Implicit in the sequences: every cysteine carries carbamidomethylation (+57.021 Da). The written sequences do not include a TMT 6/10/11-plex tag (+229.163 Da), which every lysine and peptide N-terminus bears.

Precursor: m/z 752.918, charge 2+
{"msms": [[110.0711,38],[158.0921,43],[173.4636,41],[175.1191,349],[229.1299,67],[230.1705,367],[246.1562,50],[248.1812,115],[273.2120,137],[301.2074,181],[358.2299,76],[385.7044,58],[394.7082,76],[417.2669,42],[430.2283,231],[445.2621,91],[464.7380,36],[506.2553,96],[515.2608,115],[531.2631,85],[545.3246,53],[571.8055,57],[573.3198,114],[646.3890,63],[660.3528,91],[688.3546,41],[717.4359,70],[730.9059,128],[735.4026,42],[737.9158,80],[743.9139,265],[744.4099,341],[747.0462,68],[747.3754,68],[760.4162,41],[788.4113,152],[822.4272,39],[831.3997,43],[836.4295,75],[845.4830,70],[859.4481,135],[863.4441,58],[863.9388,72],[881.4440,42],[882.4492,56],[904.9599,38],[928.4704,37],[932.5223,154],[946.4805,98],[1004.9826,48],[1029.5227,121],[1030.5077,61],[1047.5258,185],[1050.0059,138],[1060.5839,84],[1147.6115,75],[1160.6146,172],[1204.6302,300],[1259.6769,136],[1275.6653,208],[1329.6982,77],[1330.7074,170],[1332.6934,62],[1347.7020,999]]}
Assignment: AGSQSQASTLVAR - 0.99
Modified residues: only the fixed ones; Formula: C59[13C]4H110N19[15N]O22; Calculated mass: 1503.8208 Da; Cleavages seen: 12 of 12; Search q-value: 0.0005; Neutral mass: 1503.821 Da; Residues whose order the peaks leave open: none
Interpreted peaks:
m/z 158.0921: y1-NH3
m/z 175.1191: y1
m/z 229.1299: y2-NH3
m/z 230.1705: intact tag
m/z 246.1562: y2
m/z 273.2120: a1
m/z 301.2074: b1
m/z 358.2299: b2
m/z 417.2669: a3
m/z 445.2621: b3
m/z 545.3246: a4
m/z 573.3198: b4
m/z 646.3890: y6
m/z 660.3528: b5
m/z 743.9139: p-H2O^2
m/z 744.4099: p-NH3^2
m/z 760.4162: a6
m/z 788.4113: b6
m/z 845.4830: y8
m/z 859.4481: b7
m/z 928.4704: b8-H2O
m/z 932.5223: y9
m/z 946.4805: b8
m/z 1029.5227: b9-H2O
m/z 1030.5077: b9-NH3
m/z 1047.5258: b9
m/z 1060.5839: y10
m/z 1147.6115: y11
m/z 1160.6146: b10
m/z 1204.6302: y12
m/z 1259.6769: b11
m/z 1330.7074: b12

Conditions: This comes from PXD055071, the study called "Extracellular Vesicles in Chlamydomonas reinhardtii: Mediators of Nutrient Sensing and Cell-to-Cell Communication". This sample is of Chlamydomonas reinhardtii origin. Recorded for this sample: material: extracellular vesicles from culture medium. The digesting enzyme was trypsin. The instrument in this experiment was Orbitrap Fusion; ions were fragmented by HCD.